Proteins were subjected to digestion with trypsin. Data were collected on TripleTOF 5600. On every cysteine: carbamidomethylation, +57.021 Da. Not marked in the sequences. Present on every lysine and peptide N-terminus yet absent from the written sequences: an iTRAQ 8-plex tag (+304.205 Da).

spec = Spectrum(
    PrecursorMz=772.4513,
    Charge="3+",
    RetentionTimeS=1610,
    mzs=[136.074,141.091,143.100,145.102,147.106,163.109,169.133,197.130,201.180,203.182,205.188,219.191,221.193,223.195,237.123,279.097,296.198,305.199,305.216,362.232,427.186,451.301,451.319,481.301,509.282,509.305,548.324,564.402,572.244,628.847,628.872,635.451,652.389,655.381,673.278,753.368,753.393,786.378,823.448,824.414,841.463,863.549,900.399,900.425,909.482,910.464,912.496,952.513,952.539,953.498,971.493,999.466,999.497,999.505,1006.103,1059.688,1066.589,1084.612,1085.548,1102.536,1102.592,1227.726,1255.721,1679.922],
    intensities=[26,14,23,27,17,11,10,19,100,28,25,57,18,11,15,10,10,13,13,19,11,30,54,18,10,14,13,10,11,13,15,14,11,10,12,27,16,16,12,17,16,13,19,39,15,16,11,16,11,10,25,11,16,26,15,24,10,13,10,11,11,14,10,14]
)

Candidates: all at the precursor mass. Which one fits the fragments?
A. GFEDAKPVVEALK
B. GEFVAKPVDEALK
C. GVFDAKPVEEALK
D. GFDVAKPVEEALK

Selected: A, GFEDAKPVVEALK.

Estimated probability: 0.99
Interpreted peaks: [(305.216, "tag ion"), (362.232, "b1"), (451.319, "y1"), (481.301, "a2"), (509.305, "b2"), (564.402, "y2"), (628.847, "b6^2+"), (635.451, "y3"), (753.368, "b4"), (824.414, "b5"), (863.549, "y5"), (1059.688, "y7")]